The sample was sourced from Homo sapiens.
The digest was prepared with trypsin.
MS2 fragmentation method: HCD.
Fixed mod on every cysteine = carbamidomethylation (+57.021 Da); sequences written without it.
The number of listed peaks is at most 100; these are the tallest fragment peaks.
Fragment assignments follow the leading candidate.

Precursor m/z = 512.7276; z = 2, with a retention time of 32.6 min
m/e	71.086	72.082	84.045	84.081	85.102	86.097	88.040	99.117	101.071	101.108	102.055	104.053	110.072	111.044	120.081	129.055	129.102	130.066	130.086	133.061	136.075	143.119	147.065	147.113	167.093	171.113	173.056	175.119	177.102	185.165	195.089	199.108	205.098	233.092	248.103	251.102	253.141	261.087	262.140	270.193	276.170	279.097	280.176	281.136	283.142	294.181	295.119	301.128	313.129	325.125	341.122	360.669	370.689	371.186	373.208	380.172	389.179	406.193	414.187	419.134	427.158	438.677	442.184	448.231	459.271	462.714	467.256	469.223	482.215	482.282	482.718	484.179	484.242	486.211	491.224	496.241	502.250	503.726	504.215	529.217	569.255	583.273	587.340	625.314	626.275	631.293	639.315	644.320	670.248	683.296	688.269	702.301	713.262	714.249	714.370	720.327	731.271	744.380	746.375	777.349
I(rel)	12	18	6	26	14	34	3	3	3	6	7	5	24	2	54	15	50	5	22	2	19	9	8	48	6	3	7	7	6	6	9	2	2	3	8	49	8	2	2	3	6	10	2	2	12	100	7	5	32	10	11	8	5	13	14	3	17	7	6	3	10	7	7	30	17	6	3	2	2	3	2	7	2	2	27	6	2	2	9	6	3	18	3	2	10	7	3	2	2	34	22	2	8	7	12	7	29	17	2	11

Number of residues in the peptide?
It has 9 residues.

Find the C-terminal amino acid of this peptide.
Lysine, i.e. K.

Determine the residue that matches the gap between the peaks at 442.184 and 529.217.
Gap 87.033: serine (S), residue mass 87.032.

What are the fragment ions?
y_1 = 147.113, y_2 = 294.181, y_4 = 496.241, y_5 = 583.273, y_6 = 720.327, y_6²⁺ = 360.669, y_7 = 777.349, y_7²⁺ = 389.179, y_8²⁺ = 462.714, b_2 = 248.103, b_4 = 442.184, b_5 = 529.217, b_7 = 731.271, y_1-H2O = 129.102, y_1-NH3 = 130.086, y_2-H2O = 276.170, y_7-H2O²⁺ = 380.172, b_7-H2O = 713.262, a_4 = 414.187, prec-H2O²⁺ = 503.726, prec-NH3²⁺ = 504.215, HSSD internal = 427.158, Imm-K-NH3 = 84.081, Imm-D = 88.040, Imm-K = 101.108, Imm-H = 110.072, Imm-F = 120.081

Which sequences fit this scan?
[Carbamyl]-GFGHSSDFK
ID confidence: almost certain, 99%

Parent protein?
Zinc finger protein 316 (ZNF316, A6NFI3), residues 839 to 847.